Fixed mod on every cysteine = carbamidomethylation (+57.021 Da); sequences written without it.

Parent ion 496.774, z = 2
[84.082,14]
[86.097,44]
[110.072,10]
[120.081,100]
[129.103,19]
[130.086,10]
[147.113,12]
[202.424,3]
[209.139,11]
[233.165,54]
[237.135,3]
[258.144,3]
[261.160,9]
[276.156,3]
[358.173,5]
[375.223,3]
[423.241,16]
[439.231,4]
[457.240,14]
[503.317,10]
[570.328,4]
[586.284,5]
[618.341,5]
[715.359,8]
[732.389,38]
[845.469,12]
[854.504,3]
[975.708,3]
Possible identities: {"FLNDKVEK": 0.99}
Mods: none
Monoisotopic mass: 991.5338 Da
Intensity explained: 90%
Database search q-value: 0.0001
Order taken from the database: none
Peak identities:
mz,ion
120.081,immonium F
233.165,a2
86.097,immonium L/I
732.389,y6
129.103,y1-H2O
423.241,y7^2+
457.240,internal-NDKV
84.082,immonium K-NH3
147.113,y1
845.469,y7
130.086,y1-NH3
503.317,y4
261.160,b2
715.359,y6-NH3
618.341,y5
358.173,b3-NH3
258.144,y2-H2O
276.156,y2
375.223,y3

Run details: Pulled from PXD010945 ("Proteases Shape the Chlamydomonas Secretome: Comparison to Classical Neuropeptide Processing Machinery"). The sample under study is from Chlamydomonas reinhardtii. Sample details: material: soluble secretome of mating gametes; extract: SDS-PAGE gel slice, tryptic digest. Proteolysis was carried out with trypsin. For these measurements the instrument was Orbitrap Fusion.